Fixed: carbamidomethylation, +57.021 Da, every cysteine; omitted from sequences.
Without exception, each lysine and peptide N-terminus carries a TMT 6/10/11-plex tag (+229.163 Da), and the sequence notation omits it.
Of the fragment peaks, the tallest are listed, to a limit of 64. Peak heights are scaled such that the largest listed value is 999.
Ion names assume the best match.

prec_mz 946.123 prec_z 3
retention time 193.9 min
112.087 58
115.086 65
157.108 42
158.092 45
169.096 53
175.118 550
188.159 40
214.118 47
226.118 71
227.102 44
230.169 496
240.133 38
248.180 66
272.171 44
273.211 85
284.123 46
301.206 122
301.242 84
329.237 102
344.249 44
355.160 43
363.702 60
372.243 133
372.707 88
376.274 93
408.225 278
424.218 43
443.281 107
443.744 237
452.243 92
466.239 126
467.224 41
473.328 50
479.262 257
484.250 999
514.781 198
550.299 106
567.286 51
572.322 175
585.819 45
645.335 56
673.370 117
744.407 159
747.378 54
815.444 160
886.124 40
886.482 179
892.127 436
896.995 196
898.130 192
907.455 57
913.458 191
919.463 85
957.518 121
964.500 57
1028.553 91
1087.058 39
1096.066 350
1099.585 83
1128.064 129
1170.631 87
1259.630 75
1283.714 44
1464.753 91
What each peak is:
  484.250 y4
  175.118 y1
  230.169 tag ion
  913.458 precursor-H3PO4^3+
  886.482 b8
  572.322 b4
  815.444 b7
  744.407 b6
  372.243 b2
  1128.064 b23-H3PO4^2+
  466.239 y4-H2O
  301.206 b1
  957.518 b9
  673.370 b5
  443.281 b3
  1028.553 b10
  1170.631 b12
  273.211 a1
  1099.585 b11
  112.087 imm(R-NH3)
  964.500 b20^2+
  567.286 y5-H3PO4
  214.118 internal AAA
  158.092 y1-NH3
  344.249 a2
  1283.714 b13
  157.108 y1-H2O
  467.224 y4-NH3
Candidate: AAAETAAAAAAALAASGSDRPM[+15.9949]T[+79.9663]PPDR (98%)
Modifications: oxidation on M22 and phosphorylation on T23
Chemical formula: C111[13C]4H192N34[15N]O44PS
Monoisotopic mass: 2835.3425 Da
Share of listed intensity explained: 54%
Backbone bonds with an ion: 16 of 26
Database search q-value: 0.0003
Taxon: Chlamydomonas reinhardtii
Observed mass: 2835.347 Da
Order not fixed by the main ion series: A14-R20, P21-T23, P24-D26

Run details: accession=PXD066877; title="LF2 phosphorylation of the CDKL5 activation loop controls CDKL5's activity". The sample was obtained from Chlamydomonas reinhardtii. For digestion, trypsin was used. The data were collected using HCD fragmentation.